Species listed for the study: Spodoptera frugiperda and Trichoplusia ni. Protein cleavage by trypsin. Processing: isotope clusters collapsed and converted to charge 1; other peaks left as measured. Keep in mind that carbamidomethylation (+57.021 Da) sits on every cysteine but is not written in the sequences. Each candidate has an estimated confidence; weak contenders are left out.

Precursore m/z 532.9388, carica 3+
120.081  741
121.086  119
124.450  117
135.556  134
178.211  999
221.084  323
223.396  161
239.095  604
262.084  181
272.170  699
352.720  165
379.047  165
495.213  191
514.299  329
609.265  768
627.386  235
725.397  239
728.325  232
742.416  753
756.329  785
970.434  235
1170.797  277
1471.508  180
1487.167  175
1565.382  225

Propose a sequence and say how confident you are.
[+42.0106]-SEHVNFVDILEPR
Probability: 0.99

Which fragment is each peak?
120.081 is imm. F; 121.086 is imm. F isotope; 272.170 is y2+; 495.213 is b4+; 514.299 is y4+; 609.265 is b5+; 627.386 is y5+; 725.397 is y6-NH3+; 742.416 is y6+; 756.329 is b6+; 970.434 is b8+

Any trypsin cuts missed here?
It has none.

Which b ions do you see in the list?
b4, b5, b6 and b8.

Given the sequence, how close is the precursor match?
With a calculated m/z of 532.9387, the error comes to +0.1 ppm.

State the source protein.
Dihydroxyacetone phosphate acyltransferase (LOC113499078, A0A7E5W3X0, Trichoplusia ni), residues 2 to 14.